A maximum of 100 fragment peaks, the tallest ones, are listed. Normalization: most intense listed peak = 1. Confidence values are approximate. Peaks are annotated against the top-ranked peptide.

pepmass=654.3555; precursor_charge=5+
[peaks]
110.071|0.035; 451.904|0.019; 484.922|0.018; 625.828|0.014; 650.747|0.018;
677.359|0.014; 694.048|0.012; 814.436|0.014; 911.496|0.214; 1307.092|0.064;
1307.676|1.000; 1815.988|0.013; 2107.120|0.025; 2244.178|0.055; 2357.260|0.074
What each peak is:
ion	m/z
y7+	814.436
y8+ +P	911.496
y15+	1815.988
b8++	677.359
b8+++	451.904
b14+	2107.120
b15+ +H	2244.178
b16+ +L	2357.260
parent-H2O^5	650.747
imm. H	110.071
First choice: [TMT6plex]-GC[Propionamide]GPEK[TMT6plex]DHVYLQLHHLPPEQLATR
Conf.: 90%
Modified residues: a TMT 6/10/11-plex tag on the N-terminus, propionamide on C2 and a TMT 6/10/11-plex tag on K6
Elemental formula: C140[13C]8H233N39[15N]2O40S
Calculated monoisotopic mass: 3266.7388 Da
Precursor mass error: +0.7 ppm
Matched intensity: 30%
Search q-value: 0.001
From protein: Succinate dehydrogenase [ubiquinone] flavoprotein subunit, mitochondrial (Sdha, Q8K2B3)
Precursor neutral mass: 3266.741 Da

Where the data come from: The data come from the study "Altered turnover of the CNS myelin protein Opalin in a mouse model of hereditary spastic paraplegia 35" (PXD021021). In terms of species, the sample is from Mus musculus. Protease for the digest: trypsin. The mass spectrometer used for acquisition was LTQ Orbitrap Velos. Peaks come from MaxQuant's processed lists, in which most multiply charged fragments are given as 1+.